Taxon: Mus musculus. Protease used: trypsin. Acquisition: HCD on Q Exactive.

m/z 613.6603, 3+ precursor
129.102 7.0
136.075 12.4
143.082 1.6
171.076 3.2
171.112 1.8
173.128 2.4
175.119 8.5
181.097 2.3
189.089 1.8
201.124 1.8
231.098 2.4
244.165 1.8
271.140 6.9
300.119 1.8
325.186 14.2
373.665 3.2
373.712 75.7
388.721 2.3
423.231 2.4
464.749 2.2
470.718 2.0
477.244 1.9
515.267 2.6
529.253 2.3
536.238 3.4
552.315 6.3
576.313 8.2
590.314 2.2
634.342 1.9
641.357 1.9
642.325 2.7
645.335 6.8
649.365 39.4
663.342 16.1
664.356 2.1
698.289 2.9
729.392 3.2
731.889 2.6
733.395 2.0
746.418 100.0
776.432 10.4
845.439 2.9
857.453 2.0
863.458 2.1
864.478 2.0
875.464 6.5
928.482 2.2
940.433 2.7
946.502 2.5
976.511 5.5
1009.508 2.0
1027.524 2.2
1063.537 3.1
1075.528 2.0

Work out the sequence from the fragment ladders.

Taking the precursor at m/z 613.6603 with its charge of 3+, we get a neutral mass of 1837.959 Da.

Take water plus a proton (19.018) as the start and read the y series from the C-terminus:
y1 175.119: +156.101 = R
y? 552.315: +377.196 = a gap, not read here
y? 649.365: +97.050 = P
y? 746.418: +97.053 = P
y? 875.464: +129.046 = E
y? 976.511: +101.047 = T
y? 1063.537: +87.026 = S
Last y -> MH+ (whole peptide): 775.43 = a gap, not read here

Stepping through the b ions from the N-terminus, beginning from a proton (1.007):
b? 477.244: +476.237 = a gap, not read here
b? 576.313: +99.069 = V
b? 663.342: +87.029 = S
b? 776.432: +113.090 = L/I
b? 863.458: +87.026 = S

These steps get as far as [476.237]VSLSTEPP[377.196]R, leaving the gaps open. L is written for L/I.

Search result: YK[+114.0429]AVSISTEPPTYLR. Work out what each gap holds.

The gap of 476.237 is YK[+114.0429]A, calculated 476.238.
The gap of 377.196 is TYL, calculated 377.195.
Whole peptide: calculated 1837.957 Da, measured 1837.959.

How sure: confident, 99%
Fragment annotation: y1 = 175.119; y4 = 552.315; y5 = 649.365; y5^2 = 325.186; y6 = 746.418; y6^2 = 373.712; y7 = 875.464; y8 = 976.511; y9 = 1063.537; b3 = 477.244; b4 = 576.313; b5 = 663.342; b6 = 776.432; b6^2 = 388.721; b7 = 863.458; y6-NH3 = 729.392; y7-H2O = 857.453; b5-H2O = 645.335; b7-H2O = 845.439; b7-H2O^2 = 423.231; b8-H2O = 946.502; b9-H2O = 1075.528; internal-ST-H2O = 171.076; internal-AV = 171.112; internal-SI-CO = 173.128; internal-ST = 189.089; internal-SI = 201.124; internal-TE = 231.098; immonium Y = 136.075